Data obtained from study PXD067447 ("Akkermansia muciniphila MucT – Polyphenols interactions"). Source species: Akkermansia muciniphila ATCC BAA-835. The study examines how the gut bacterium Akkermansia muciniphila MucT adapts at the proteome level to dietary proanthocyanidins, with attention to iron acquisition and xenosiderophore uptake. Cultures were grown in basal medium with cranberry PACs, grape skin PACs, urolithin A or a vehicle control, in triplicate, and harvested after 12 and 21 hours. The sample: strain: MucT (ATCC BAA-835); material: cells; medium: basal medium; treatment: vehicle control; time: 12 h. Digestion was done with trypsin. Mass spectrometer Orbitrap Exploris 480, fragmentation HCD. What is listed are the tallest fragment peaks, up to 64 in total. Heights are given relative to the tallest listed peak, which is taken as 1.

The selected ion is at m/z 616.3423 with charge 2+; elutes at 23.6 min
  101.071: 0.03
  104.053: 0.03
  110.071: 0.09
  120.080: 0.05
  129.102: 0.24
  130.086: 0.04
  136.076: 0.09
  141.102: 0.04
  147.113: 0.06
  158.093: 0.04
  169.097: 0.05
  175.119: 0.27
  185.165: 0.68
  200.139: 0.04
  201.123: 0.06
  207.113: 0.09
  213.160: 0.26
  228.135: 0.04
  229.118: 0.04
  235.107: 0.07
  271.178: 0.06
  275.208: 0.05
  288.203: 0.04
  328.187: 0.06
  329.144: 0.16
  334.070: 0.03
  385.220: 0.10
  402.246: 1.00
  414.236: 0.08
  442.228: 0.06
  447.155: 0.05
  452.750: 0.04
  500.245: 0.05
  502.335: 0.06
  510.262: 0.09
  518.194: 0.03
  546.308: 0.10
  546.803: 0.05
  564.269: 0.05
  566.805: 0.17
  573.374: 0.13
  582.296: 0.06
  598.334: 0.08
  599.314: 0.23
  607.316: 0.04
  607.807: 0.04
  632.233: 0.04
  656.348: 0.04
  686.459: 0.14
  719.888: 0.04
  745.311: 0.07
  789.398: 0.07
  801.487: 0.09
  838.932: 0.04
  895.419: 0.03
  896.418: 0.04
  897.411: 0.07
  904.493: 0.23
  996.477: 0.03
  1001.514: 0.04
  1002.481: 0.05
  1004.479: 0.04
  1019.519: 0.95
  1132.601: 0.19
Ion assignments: 129.10 = y1-18; 130.09 = y1-17; 147.11 = y1; 185.17 = a2; 200.14 = int. NL-28; 201.12 = int. LD-28; 213.16 = b2; 228.14 = int. NL; 229.12 = int. LD; 275.21 = y2; 328.19 = b3; 334.07 = int. DCD; 447.16 = int. LDCD; 452.75 = y8^2+; 502.34 = y4; 510.26 = y9^2+; 566.81 = y10^2+; 573.37 = y5; 686.46 = y6; 801.49 = y7; 904.49 = y8; 1001.51 = y9-18; 1019.52 = y9; 1132.60 = y10
Best match: VLDCDIANLKK
Conf.: confident, 99%
Not ruled out: none
PTMs: none | Elemental formula: C53H94N14O17S | Calculated monoisotopic mass: 1230.6642 Da | Backbone bonds with an ion: 9 of 10 | Precursor neutral mass: 1230.670 Da | Stretches of unproven order: N8-L9